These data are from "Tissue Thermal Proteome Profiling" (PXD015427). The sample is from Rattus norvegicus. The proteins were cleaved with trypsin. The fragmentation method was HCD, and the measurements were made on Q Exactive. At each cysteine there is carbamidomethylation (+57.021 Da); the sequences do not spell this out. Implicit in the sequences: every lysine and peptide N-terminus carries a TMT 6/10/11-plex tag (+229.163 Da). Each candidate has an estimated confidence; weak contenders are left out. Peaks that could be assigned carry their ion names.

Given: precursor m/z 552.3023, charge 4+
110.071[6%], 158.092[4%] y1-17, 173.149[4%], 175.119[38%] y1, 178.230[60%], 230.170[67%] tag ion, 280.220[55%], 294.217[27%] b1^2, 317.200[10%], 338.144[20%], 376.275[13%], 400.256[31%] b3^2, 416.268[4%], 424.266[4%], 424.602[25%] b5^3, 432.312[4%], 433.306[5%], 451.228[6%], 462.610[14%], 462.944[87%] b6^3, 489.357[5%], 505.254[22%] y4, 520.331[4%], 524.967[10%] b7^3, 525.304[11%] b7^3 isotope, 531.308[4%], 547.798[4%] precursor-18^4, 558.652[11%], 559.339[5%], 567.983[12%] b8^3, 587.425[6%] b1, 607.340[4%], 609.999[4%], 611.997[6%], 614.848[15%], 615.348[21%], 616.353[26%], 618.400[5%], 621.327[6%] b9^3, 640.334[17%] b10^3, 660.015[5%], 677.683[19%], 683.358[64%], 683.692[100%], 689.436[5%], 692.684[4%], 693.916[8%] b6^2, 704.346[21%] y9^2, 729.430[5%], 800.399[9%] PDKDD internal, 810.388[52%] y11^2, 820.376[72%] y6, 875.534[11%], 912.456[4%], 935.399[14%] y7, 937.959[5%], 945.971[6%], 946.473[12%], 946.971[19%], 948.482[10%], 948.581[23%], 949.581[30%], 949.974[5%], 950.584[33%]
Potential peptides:
1) KPDKDDWECGLR	near certain, 99%
Formula: C88[13C]12H159N22[15N]3O28S; Precursor error: -0.9 ppm; Intensity explained: 45%; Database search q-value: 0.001; Organism: Rattus norvegicus; Neutral mass: 2205.180 Da; Stretches of unproven order: P2-D3, K4-D5